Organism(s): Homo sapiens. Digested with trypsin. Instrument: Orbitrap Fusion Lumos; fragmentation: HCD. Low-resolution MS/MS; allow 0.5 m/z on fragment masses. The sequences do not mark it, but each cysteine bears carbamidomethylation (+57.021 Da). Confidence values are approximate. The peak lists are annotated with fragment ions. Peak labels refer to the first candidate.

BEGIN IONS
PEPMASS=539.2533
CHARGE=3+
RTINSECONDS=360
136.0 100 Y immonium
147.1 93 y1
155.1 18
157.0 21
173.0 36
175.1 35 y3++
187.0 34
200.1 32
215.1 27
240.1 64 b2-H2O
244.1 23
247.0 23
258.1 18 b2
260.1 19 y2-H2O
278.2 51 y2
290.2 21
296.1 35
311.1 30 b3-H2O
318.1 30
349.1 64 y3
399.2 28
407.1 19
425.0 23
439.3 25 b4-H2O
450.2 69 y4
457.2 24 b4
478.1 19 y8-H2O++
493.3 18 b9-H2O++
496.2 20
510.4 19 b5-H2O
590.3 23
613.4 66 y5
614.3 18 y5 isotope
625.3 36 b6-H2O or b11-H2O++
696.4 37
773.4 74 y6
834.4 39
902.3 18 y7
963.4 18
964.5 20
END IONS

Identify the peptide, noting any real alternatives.
EKAKADAECYTAMK
Assignment confidence: almost certain, 99%

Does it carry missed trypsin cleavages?
2 missed: after K2 and K4.

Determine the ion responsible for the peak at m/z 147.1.
m/z: 147.1 | Ion: y1 | Description: the last residue (K), charge 1+

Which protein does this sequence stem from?
Erlin-2 (ERLIN2, O94905), residues 254 to 267.